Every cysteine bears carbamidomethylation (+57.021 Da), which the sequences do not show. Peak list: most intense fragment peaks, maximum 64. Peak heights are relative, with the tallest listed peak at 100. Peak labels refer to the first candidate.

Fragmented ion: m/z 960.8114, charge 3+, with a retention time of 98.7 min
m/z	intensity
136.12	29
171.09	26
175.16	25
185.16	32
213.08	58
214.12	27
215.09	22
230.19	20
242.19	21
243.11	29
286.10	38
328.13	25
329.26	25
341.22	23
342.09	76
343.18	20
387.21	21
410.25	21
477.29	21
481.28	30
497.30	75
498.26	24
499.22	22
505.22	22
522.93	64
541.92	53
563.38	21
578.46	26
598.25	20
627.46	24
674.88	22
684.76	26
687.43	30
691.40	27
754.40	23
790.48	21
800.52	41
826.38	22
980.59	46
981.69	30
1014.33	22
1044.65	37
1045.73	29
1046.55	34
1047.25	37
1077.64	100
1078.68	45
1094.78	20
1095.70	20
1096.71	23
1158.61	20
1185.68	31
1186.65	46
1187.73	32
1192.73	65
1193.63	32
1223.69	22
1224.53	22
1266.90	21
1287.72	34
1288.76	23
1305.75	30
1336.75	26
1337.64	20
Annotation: y1 +R (175.16) | y3 +VI (387.21) | y6 +NGE (687.43) | y7 +L (800.52) | y9 +PM(ox) (1044.65) | y9^2+ (522.93) | y10 +N (1158.61) | y11 +E (1287.72) | y14^2+ +HII (826.38) | y19^2+ (1046.55) | b2 +LG (171.09) | b3 +D (286.10) | b6 +PDE (627.46) | b7 +Y (790.48) | b13^2+ (684.76) | imm Y (136.12) | y9 isotope (1045.73) | y11 isotope (1288.76)
ID: LGDPDEYGALAQHIIENPM(ox)LNGEVIR
Probability: 0.99
Modifications: oxidation on M19
Formula: C125H198N34O42S
Calculated mass: 2879.4124 Da
Precursor error: +0.0 ppm
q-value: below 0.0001
Protein: Short-chain dehydrogenase/reductase SDR (MSMEI_5049, I7FRR6)
Protein positions: 218-243
Protein's organism: Mycolicibacterium smegmatis
Neutral mass: 2879.412 Da

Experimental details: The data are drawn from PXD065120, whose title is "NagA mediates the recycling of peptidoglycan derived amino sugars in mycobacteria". Organism(s): Mycolicibacterium smegmatis. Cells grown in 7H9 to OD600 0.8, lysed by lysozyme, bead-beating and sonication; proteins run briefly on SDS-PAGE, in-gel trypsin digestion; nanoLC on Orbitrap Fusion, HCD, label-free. Sample details: material: whole cells; medium: Middlebrook 7H9; time: mid-exponential phase (OD600 0.8); genotype: wild type. Peptides were produced with trypsin as the protease. The experiment used Orbitrap Fusion as its mass spectrometer. Fragments were measured at unit resolution, so match them within 0.5 m/z.